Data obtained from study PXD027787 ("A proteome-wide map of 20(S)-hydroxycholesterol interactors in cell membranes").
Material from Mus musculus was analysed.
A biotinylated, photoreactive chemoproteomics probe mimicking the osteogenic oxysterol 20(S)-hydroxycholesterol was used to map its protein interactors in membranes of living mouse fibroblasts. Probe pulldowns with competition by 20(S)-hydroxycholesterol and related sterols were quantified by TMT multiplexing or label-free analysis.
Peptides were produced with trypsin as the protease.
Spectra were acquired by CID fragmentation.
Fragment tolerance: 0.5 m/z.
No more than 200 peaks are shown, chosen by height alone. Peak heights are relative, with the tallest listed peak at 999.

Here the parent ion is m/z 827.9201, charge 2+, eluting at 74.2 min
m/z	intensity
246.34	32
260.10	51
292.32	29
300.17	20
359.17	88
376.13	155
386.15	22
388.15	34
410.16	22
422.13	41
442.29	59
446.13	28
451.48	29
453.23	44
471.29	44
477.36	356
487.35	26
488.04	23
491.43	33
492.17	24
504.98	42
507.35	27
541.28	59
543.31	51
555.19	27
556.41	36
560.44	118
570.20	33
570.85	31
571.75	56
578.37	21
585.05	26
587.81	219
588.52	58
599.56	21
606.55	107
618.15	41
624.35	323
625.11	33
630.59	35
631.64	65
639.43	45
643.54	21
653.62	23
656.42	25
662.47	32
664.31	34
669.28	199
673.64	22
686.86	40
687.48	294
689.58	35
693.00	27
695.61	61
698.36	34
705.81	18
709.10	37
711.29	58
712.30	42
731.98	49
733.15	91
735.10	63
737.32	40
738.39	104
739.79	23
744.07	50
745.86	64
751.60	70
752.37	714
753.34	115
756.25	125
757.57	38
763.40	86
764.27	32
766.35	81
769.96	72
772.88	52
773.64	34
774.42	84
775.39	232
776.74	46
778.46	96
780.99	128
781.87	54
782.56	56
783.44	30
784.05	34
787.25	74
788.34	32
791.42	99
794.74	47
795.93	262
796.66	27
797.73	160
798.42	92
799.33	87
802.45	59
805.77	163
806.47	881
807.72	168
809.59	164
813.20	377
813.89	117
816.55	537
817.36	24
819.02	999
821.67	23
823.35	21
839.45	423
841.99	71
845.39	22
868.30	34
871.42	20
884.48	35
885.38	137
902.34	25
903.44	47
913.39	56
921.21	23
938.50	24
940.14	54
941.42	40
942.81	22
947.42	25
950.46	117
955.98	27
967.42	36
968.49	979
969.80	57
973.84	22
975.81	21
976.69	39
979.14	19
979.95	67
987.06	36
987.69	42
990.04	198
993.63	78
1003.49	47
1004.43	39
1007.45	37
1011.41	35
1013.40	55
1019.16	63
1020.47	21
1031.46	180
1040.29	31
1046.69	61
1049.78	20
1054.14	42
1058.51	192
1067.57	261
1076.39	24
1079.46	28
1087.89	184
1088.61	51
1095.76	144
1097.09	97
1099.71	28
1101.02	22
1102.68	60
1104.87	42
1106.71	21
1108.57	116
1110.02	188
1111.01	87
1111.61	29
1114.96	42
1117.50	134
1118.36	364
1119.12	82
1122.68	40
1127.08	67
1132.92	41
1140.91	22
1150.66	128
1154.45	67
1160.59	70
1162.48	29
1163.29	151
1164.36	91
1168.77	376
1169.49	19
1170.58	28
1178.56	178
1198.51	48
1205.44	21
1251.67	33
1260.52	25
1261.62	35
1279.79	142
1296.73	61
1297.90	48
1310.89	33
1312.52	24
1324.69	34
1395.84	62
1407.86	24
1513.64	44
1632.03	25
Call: VC(+57.02)VQTVESGAM(+15.99)TK(+229.16), 99%
Monoisotopic mass: 1653.8269 Da
Intensity explained: 38%
Backbone bonds with an ion: 11 of 12
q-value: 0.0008
Taxon: Mus musculus
Marked peaks: 260.10 -> b2, 359.17 -> b3, 376.13 -> y1, 477.36 -> y2, 570.20 -> b5-18, 624.35 -> y3, 669.28 -> b6-18, 687.48 -> b6, 752.37 -> y5, 753.34 -> y5 M+1, 778.46 -> y12^2, 798.42 -> b7-18, 816.55 -> b7, 817.36 -> b7 M+1, 819.02 -> parent-18^2, 839.45 -> y6, 885.38 -> b8-18, 903.44 -> b8, 950.46 -> y7-18, 968.49 -> y7, 1031.46 -> b10, 1067.57 -> y8, 1160.59 -> b11-18, 1168.77 -> y9, 1178.56 -> b11, 1261.62 -> b12-18, 1296.73 -> y10, 1297.90 -> y10 M+1